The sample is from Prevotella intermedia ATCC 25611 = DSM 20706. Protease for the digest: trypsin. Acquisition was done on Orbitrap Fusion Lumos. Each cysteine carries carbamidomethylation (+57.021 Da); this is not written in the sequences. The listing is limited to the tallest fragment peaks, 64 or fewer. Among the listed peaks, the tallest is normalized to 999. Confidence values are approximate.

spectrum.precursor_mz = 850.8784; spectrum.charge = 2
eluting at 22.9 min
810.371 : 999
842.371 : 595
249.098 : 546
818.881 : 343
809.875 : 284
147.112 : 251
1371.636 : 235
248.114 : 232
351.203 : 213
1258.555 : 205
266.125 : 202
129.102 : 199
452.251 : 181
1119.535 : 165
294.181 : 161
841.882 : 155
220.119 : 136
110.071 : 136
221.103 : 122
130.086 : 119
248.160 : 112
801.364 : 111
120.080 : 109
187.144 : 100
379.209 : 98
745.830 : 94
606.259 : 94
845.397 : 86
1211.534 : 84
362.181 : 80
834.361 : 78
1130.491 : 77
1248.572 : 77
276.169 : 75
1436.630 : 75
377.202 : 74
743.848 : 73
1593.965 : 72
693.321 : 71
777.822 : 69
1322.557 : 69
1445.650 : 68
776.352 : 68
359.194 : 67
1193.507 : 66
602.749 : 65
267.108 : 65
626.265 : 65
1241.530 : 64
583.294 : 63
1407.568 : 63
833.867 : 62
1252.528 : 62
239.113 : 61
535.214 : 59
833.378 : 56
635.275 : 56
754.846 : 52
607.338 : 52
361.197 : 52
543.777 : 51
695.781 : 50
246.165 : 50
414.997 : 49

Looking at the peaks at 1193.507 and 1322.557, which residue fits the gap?
The match is glutamate (E): gap 129.050, residue mass 129.043.

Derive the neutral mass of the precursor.
Evaluating 2 × (m/z − 1.00728) gives 1699.742 Da.

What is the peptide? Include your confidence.
QHIEM[+15.9949]RDCYTGFK, 0.99

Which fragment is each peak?
147.11 y1, 294.18 y2, 351.20 y3, 452.25 y4, 1193.51 y9, 1322.56 y10, 266.13 b2, 379.21 b3, 1407.57 b11, 777.82 b12^2, 129.10 y1-H2O, 130.09 y1-NH3, 276.17 y2-H2O, 1258.56 y10-CH4SO, 1371.64 y11-CH4SO, 248.11 b2-H2O, 249.10 b2-NH3, 361.20 b3-H2O, 362.18 b3-NH3, 535.21 b8-NH3^2, 695.78 b11-NH3^2, 818.88 prec-CH4SO^2, 842.37 prec-NH3^2, 110.07 imm H, 120.08 imm F

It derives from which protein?
Phosphoglucomutase (PIOMA14_II_0795, A0A0S3UPC1), residues 411 to 423; it is shared, with other genes numbering 8.

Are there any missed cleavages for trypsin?
Cleavage was missed after R6, for a total of 1.

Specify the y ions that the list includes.
y1, y2, y3, y4, y9 and y10.